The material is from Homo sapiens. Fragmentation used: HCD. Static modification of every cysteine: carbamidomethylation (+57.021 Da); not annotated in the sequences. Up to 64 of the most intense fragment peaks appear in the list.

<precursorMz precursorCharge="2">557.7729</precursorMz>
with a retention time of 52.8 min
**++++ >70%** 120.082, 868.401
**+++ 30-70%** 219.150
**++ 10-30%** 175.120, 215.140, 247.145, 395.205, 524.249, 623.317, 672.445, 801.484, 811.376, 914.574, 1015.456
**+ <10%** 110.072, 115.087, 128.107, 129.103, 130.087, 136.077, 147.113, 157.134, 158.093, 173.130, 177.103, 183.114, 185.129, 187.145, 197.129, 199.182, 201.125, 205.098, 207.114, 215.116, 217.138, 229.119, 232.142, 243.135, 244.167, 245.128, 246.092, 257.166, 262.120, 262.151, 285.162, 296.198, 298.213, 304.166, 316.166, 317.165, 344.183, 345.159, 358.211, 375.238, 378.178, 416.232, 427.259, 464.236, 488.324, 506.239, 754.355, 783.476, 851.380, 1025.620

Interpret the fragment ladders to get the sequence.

The neutral mass calculated from the precursor m/z 557.7729 and charge 2+ is 1113.531 Da.

y ions, from the C-terminus, starting at water plus a proton (19.018):
y1 175.120: +156.102 = R
y2 232.142: +57.022 = G
y3 395.205: +163.063 = Y
y4 524.249: +129.044 = E
y5 623.317: +99.068 = V
y6 754.355: +131.038 = M
y7 811.376: +57.021 = G
y8 868.401: +57.025 = G
From the final y ion to the full peptide (MH+): 246.14 = a gap, perhaps F + V

Start at 1.007 (a proton) and follow the b series from the N-terminus:
b2 247.145: +246.138 = a gap, perhaps F + V
b3 304.166: +57.021 = G

Combined: <gap 246.138>GGMVEYGR. These steps give only the mass of each gap.

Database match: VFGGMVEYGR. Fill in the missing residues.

246.138 = VF (calculated 246.137)
Its calculated mass is 1113.528 Da, and the precursor gives 1113.531.

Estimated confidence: firm
Explained peaks:
- 868.401: y8
- 120.082: imm. F
- 219.150: a2
- 623.317: y5
- 395.205: y3
- 524.249: y4
- 811.376: y7
- 175.120: y1
- 247.145: b2
- 262.120: internal-FGG
- 201.125: internal-VE-CO
- 754.355: y6
- 136.077: imm. Y
- 378.178: y3-NH3
- 232.142: y2
- 158.093: y1-NH3
- 246.092: internal-GGM
- 205.098: internal-FG
- 345.159: internal-GGMV
- 304.166: b3
- 229.119: internal-VE
- 506.239: y4-H2O
- 215.116: y2-NH3
- 851.380: y8-NH3
- 177.103: internal-FG-CO